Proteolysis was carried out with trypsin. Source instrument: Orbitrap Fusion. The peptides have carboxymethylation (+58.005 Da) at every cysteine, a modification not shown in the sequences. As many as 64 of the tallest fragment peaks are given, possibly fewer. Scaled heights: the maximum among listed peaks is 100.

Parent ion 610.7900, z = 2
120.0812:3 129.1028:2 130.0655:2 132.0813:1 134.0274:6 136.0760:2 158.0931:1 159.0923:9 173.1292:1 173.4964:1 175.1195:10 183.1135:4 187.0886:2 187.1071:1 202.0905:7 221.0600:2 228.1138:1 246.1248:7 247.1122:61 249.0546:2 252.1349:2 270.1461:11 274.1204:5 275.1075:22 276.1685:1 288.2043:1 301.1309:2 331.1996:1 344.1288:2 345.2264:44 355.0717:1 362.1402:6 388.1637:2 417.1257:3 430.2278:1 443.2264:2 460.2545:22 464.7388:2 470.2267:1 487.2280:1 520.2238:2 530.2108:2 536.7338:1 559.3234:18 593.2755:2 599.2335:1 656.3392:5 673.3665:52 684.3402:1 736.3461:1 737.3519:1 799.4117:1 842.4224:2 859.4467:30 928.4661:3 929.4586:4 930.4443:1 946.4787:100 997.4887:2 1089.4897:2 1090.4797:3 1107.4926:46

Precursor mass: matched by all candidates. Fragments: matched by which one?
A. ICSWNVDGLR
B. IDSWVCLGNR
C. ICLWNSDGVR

Candidate A, ICSWNVDGLR. The b and y ion matches total 12 for A, 2 for B and 4 for C.

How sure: 99%
Matched peaks:
mz,ion
175.12,y1
288.20,y2
345.23,y3
460.25,y4
559.32,y5
673.37,y6
859.45,y7
430.23,y7^2
946.48,y8
1107.49,y9
275.11,b2
362.14,b3
158.09,y1-17
443.23,y4-17
656.34,y6-17
842.42,y7-17
928.47,y8-18
929.46,y8-17
464.74,y8-18^2
1089.49,y9-18
344.13,b3-18
530.21,b4-18
247.11,a2
221.06,int(CS-28)
246.12,int(SW-28)
249.05,int(CS)
274.12,int(SW)
301.13,int(WN)
388.16,int(SWN)
159.09,imm(W)